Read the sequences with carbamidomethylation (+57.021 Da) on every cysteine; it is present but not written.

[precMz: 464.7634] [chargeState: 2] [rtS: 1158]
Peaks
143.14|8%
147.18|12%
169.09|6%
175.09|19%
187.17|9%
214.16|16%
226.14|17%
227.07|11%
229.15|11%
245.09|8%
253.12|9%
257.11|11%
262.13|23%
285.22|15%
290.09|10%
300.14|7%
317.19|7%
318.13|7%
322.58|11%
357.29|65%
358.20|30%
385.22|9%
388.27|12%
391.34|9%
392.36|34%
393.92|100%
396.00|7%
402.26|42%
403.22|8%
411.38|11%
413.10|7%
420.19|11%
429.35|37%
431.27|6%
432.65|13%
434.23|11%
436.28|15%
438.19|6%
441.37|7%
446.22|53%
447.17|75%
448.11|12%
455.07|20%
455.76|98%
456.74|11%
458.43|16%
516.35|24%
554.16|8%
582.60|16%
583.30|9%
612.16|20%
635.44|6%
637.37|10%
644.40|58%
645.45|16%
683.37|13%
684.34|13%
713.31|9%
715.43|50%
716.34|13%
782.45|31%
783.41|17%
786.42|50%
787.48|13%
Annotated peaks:
147.18 → y1 +K
317.19 → y3 +GL
388.27 → y4 +A
516.35 → y5 +Q
644.40 → y6 +Q
715.43 → y7 +A
786.42 → y8 +A
393.92 → y8^2
429.35 → y9^2 +A
143.14 → b2 +AA
214.16 → b3 +A
285.22 → b4 +A
413.10 → b5 +Q
782.45 → b9
300.14 → y3-NH3
257.11 → a4
455.76 → precursor-H2O^2
645.45 → y6 13C
716.34 → y7 13C
783.41 → b9 13C
787.48 → y8 13C
Putative IDs:
- AAAAQQAGLK (prob. 0.99)
Molecular formula: C39H69N13O13
Bonds covered: 8 of 9
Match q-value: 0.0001
Neutral mass: 927.512 Da
Stretches of unproven order: G8-L9

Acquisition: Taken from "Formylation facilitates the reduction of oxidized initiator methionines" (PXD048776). This sample is of Escherichia coli origin. Recorded for this sample: method: C18 nanoLC, Orbitrap Fusion Lumos, positive mode, DDA CID. Peptides were generated by digestion with trypsin. Fragmentation by CID. Expect fragment mass errors of up to 0.5 m/z.